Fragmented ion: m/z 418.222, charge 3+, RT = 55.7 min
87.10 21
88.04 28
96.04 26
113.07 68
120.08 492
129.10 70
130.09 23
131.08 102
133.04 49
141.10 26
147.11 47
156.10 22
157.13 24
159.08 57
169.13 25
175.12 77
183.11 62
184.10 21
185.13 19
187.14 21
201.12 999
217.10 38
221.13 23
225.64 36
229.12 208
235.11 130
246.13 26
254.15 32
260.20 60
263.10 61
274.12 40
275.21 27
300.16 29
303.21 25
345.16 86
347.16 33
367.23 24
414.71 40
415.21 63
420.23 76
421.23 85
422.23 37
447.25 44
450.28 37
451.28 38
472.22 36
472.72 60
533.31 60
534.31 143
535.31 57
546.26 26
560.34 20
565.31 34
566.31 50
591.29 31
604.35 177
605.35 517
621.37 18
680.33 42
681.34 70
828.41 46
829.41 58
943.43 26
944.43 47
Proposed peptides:
1) VW[Dioxidation]EVFIGDKK | 35%
Observed mass: 1251.644 Da
Peak identities: {"imm. F": 120.08, "y1-H2O": 129.10, "y1": 147.11, "y4": 447.25, "imm. D": 88.04, "y2": 275.21, "b4": 546.26, "y1-NH3": 130.09, "y5": 560.34}

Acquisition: Organism of origin: Nasonia vitripennis. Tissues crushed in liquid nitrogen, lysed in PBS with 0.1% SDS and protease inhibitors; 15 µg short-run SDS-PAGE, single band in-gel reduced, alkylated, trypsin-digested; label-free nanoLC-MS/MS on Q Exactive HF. Digestion of the proteins employed trypsin. The experiment used Q Exactive HF as its mass spectrometer.